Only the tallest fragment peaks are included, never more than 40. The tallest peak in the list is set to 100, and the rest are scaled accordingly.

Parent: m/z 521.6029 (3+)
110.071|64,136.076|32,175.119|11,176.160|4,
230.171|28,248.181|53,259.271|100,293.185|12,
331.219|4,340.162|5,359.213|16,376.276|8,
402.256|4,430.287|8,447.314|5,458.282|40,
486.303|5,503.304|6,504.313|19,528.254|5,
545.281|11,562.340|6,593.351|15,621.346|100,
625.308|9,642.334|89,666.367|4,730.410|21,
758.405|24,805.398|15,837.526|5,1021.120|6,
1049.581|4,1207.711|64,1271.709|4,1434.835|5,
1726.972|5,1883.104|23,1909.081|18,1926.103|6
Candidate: (tmt)-EVYHYPNQQR
Certainty: 99%
Lower-ranked matches: none
Mods: a TMT 6/10/11-plex tag on the N-terminus | Elemental formula: C67[13C]4H104N19[15N]O20 | Precursor error: +1.8 ppm | Share of listed intensity explained: 58% | Cleavages seen: 7 of 9 | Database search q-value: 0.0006 | Protein's organism: Bacillus subtilis | Neutral mass: 1561.787 Da
Peaks accounted for:
621.35 → b3+
642.33 → y5+
110.07 → imm(H)
458.28 → b2+
136.08 → imm(Y)
230.17 → whole tag
758.41 → b4+
730.41 → a4+
359.21 → b1+
805.40 → y6+
593.35 → a3+
175.12 → y1+
545.28 → y4+
625.31 → y5-NH3+
430.29 → a2+
340.16 → int. PNQ
528.25 → y4-NH3+
331.22 → a1+

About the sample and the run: The sample material stems from Bacillus subtilis PY79. The protein sample was treated with trypsin for digestion. Measured on Orbitrap Fusion.